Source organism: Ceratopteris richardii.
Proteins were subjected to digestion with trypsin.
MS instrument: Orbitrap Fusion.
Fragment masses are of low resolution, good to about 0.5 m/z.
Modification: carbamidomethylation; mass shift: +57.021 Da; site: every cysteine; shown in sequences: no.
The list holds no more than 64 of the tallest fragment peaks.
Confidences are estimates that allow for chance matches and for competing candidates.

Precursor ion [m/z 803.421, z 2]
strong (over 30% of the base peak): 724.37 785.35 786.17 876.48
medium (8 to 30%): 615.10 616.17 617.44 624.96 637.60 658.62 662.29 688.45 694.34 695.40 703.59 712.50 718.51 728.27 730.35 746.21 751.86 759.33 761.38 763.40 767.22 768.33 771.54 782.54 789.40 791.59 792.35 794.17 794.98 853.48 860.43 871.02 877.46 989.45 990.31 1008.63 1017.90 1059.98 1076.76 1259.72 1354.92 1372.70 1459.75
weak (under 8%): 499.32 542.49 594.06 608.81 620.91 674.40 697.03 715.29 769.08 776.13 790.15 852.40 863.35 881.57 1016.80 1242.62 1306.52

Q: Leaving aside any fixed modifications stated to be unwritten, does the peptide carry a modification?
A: No, nothing to report.

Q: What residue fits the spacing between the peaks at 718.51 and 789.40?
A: The spacing comes out at 70.89. That corresponds to alanine (A), residue mass 71.04.

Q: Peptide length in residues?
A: Residue count: 15.

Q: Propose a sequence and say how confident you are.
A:
- SIVETSLSANQEISK [high]

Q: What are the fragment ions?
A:
718.51: y6
789.40: y7
876.48: y8
989.45: y9
1076.76: y10
1306.52: y12
703.59: y13++
617.44: b6
730.35: b7
1259.72: b12
1372.70: b13
1459.75: b14
712.50: b7-H2O
1242.62: b12-NH3
877.46: y8 13C
990.31: y9 13C

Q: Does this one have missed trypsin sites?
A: Zero.

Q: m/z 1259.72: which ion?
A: For m/z 1259.72, the assignment is b12: the first 12 residues (SIVETSLSANQE), charge 1+.

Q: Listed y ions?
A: y6, y7, y8, y9, y10, y12 and y13.